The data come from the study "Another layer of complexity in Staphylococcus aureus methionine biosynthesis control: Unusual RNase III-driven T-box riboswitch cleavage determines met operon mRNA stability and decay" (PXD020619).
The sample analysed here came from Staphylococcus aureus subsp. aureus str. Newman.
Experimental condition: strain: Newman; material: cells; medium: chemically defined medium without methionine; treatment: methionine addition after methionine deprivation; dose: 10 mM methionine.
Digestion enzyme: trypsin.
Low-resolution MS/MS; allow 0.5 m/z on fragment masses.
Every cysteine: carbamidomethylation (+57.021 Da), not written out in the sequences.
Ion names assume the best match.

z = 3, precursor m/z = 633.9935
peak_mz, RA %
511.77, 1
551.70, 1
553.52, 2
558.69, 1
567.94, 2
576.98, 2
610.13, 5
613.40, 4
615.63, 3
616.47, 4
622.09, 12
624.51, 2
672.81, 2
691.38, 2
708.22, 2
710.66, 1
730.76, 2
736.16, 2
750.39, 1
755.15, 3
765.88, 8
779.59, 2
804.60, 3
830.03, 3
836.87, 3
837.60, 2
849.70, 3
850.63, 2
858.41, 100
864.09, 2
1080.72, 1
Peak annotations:
* 858.41 = y15^2
* 622.09 = y10^2
* 765.88 = y13^2
* 613.40 = y10-H2O^2
* 830.03 = y14^2
First choice: AIGQDATVSLFDEFDK[Label:13C(6)15N(2)]K[Label:13C(6)15N(2)] - 90%
PTMs: a heavy SILAC label on K16 and a heavy SILAC label on K17
Chemical formula: C72[13C]12H130N16[15N]4O29
Calculated monoisotopic mass: 1898.9597 Da
Share of listed intensity explained: 69%
Bonds covered: 4 of 16
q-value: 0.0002
Protein: Iron compound ABC transporter, iron compound-binding protein (NWMN_2185, A0A0H3KA04)
Position in protein: 173-189
Protein's organism: Staphylococcus aureus